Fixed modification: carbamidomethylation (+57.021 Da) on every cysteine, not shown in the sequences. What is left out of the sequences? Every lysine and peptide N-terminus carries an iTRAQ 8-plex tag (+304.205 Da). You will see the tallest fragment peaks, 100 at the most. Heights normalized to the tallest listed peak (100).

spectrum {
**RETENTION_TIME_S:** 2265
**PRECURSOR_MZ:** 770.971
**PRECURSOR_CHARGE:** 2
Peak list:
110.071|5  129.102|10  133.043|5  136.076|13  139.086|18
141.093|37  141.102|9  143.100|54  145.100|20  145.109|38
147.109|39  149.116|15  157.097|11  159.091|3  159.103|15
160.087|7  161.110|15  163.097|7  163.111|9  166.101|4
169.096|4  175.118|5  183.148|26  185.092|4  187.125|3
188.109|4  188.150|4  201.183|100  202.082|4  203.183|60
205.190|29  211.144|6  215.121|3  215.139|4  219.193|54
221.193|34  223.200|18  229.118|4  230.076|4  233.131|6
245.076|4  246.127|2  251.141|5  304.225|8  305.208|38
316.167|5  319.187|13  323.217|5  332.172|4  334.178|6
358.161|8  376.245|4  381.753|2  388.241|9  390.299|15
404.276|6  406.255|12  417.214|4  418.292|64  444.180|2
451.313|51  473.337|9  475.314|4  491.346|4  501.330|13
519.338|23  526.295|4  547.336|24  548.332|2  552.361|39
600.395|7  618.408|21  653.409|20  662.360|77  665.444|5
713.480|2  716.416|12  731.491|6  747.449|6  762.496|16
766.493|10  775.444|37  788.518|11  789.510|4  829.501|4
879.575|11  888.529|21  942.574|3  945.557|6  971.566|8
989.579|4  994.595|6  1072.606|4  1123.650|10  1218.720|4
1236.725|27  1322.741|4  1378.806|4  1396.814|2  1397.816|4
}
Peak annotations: 451.313 (y1 +K), 552.361 (y2 +T), 653.409 (y3 +T), 766.493 (y4 +L), 879.575 (y5 +L), 994.595 (y6 +D), 1123.650 (y7 +E), 418.292 (b1 +I), 547.336 (b2 +E), 662.360 (b3 +D), 775.444 (b4 +L), 888.529 (b5 +L), 989.579 (b6 +T), 971.566 (b6-H2O), 1072.606 (b7-H2O), 390.299 (a1), 519.338 (a2), 747.449 (a4), 358.161 (internal EDL), 305.208 (cleaved tag)
Leading candidate: IEDLLTTK
Probability correct: 99%
PTMs: only the fixed ones
Monoisotopic mass: 1539.9333 Da
Source protein: Ribosome-recycling factor (frr, B0JKT7)
Taxon: Microcystis aeruginosa
Order not shown by the fragments: none

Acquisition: The sample analysed here came from Microcystis aeruginosa. Cells ground in liquid nitrogen, TCA/acetone precipitation, SDT lysis, FASP trypsin digestion, 8-plex iTRAQ labelling, pooled, SCX fractionation into 15 fractions, C18 nanoLC-MS/MS (60 min) on Q Exactive, positive mode, top-10 HCD. The sample: strain: FACHB-905; material: cells; medium: BG-11 with varied phosphorus; time: 7 days; mixed conditions: phosphorus 5.4 mg/L (2 replicates), 0.054 mg/L (3 replicates), 0 mg/L (3 replicates); fraction: SCX fraction 7. Digested with trypsin. Fragmentation: HCD; instrument: Q Exactive HF.